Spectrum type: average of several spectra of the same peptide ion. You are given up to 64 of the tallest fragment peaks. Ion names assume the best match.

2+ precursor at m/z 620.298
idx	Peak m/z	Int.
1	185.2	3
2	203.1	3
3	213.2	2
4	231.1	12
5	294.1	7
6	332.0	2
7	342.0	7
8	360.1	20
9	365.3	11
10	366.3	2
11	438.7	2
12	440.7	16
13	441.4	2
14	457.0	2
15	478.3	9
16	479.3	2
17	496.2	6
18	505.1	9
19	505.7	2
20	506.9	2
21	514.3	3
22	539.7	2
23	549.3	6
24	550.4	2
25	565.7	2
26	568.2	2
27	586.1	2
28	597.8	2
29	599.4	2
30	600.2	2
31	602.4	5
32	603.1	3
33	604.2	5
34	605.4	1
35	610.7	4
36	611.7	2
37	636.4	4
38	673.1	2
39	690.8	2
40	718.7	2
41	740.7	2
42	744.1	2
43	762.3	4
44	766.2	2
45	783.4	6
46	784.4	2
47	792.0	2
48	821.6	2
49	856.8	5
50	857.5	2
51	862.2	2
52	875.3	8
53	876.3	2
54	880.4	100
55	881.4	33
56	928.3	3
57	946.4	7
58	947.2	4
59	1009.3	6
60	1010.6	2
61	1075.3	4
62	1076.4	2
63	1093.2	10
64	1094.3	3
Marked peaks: [(294.1, "y2"), (365.3, "y3"), (478.3, "y4"), (549.3, "y5"), (636.4, "y6"), (783.4, "y7"), (880.4, "y8"), (440.7, "y8²⁺"), (505.1, "y9²⁺"), (231.1, "b2"), (360.1, "b3"), (604.2, "b5"), (762.3, "b7"), (875.3, "b8"), (946.4, "b9"), (1093.2, "b10"), (213.2, "b2-H2O"), (342.0, "b3-H2O"), (928.3, "b9-H2O"), (1075.3, "b10-H2O"), (203.1, "a2"), (332.0, "a3"), (366.3, "y3 13C"), (479.3, "y4 13C"), (550.4, "y5 13C"), (784.4, "y7 13C"), (876.3, "b8 13C"), (881.4, "y8 13C"), (1076.4, "b10-H2O 13C"), (1094.3, "b10 13C")]
Match: DDEPFSALAFK - 99%
Mods: none
Chemical formula: C57H82N12O19
Theoretical neutral mass: 1238.5819 Da
Intensity explained: 78%
Backbone bonds with an ion: 9 of 10
Protein: Elongation factor G (fusA, P0A6M8)
Species: Escherichia coli

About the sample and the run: Species sampled: Escherichia coli. Fragment ions were generated by CID. Expect fragment mass errors of up to 0.5 m/z.